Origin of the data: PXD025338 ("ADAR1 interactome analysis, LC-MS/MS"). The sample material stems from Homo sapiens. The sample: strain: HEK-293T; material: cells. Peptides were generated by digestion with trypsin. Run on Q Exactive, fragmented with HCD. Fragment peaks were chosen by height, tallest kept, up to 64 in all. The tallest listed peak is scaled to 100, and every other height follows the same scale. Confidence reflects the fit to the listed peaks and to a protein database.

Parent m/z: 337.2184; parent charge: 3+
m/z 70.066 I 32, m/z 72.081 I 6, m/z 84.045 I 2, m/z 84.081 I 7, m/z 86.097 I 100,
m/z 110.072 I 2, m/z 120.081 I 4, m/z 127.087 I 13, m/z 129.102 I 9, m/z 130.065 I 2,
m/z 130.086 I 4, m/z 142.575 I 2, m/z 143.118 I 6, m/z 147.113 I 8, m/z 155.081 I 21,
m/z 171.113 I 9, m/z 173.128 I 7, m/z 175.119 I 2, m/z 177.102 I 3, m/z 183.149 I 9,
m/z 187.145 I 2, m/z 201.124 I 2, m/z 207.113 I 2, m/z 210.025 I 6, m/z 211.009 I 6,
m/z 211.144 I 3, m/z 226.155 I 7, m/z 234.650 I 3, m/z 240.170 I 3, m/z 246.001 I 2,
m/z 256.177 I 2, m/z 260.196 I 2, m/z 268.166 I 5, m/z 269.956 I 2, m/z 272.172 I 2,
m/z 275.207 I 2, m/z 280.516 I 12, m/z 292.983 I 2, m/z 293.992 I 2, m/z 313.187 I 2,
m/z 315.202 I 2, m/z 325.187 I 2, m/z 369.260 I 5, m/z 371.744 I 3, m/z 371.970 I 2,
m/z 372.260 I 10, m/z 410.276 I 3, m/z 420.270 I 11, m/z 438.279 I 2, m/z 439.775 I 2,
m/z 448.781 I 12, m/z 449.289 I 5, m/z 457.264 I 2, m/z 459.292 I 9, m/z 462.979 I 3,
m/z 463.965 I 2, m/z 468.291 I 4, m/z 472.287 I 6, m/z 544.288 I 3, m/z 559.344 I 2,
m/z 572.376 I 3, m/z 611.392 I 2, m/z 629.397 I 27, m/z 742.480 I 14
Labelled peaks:
70.07 → imm. P
84.08 → imm. K-NH3
86.10 → imm. L/I
127.09 → int(GP-CO)
129.10 → y1-H2O
130.09 → y1-NH3
143.12 → a2
147.11 → y1
155.08 → int(GP)
171.11 → b2
173.13 → int(LS-CO)
183.15 → int(PL-CO)
201.12 → int(LS)
211.14 → int(PL)
226.16 → int(PK)
240.17 → a3
268.17 → b3
275.21 → y2
280.52 → y8 3+
313.19 → int(SPK)
315.20 → y6 2+
325.19 → int(GPLG)
371.74 → y7 2+
372.26 → y3
420.27 → y8 2+
439.78 → y9-H2O 2+
448.78 → y9 2+
459.29 → y4
572.38 → y5
611.39 → y6-H2O
629.40 → y6
742.48 → y7
Leading candidate: IGPLGLSPKK
Estimated probability: 99%
Calculated monoisotopic mass: 1008.6332 Da
Mass error: +0.2 ppm
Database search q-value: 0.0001